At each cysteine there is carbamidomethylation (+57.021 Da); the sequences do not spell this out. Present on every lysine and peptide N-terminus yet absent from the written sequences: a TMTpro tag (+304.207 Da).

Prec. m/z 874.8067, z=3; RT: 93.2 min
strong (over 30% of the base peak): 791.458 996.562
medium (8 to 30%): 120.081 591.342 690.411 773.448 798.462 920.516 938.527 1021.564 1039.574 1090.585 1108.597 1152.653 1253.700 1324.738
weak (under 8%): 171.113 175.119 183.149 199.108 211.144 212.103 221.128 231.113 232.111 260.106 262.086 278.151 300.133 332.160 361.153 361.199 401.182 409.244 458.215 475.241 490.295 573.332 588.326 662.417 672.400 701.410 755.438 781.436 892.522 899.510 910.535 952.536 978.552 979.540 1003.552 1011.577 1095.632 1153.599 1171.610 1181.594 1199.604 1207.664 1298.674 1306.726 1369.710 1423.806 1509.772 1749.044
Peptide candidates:
1. GQTVTFTCVATGVPTPIINWR: secure, 99%
Elemental formula: C112[13C]7H189N29[15N]2O33S | Theoretical neutral mass: 2621.3960 Da | Precursor error: +0.9 ppm | Bonds covered: 19 of 20 | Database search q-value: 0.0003 | Organism: Rattus norvegicus | Order taken from the database: G1-Q2
What each peak is: 120.081 = F immonium, 171.113 = internal VA, 175.119 = y1, 183.149 = internal PI-28, 199.108 = internal PT, 211.144 = internal PI, 232.111 = internal CV-28, 260.106 = internal CV, 262.086 = internal TC, 361.153 = internal TCV, 361.199 = y2, 409.244 = internal PTPI, 458.215 = y3-17, 475.241 = y3, 490.295 = b2, 573.332 = b3-18, 588.326 = y4, 591.342 = b3, 662.417 = a4, 672.400 = b4-18, 690.411 = b4, 701.410 = y5, 773.448 = b5-18, 781.436 = y6-17, 791.458 = b5, 798.462 = y6, 899.510 = y7, 910.535 = a6, 920.516 = b6-18, 938.527 = b6, 978.552 = y8-18, 979.540 = y8-17, 996.562 = y8, 1011.577 = a7, 1021.564 = b7-18, 1039.574 = b7, 1095.632 = y9, 1152.653 = y10, 1171.610 = a8, 1181.594 = b8-18, 1199.604 = b8, 1253.700 = y11, 1298.674 = b9, 1306.726 = y12-18, 1324.738 = y12, 1369.710 = b10, 1423.806 = y13, 1509.772 = b12-18

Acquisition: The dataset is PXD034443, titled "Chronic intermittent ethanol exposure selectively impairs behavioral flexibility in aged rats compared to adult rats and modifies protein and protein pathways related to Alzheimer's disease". Species of origin: Rattus norvegicus. The sample: material: hippocampus; time: young adult (8 weeks old at start); tmt mix: ethanol gavage and water gavage rats; fraction: 15. Cleaved with trypsin. Instrument used: Q Exactive HF.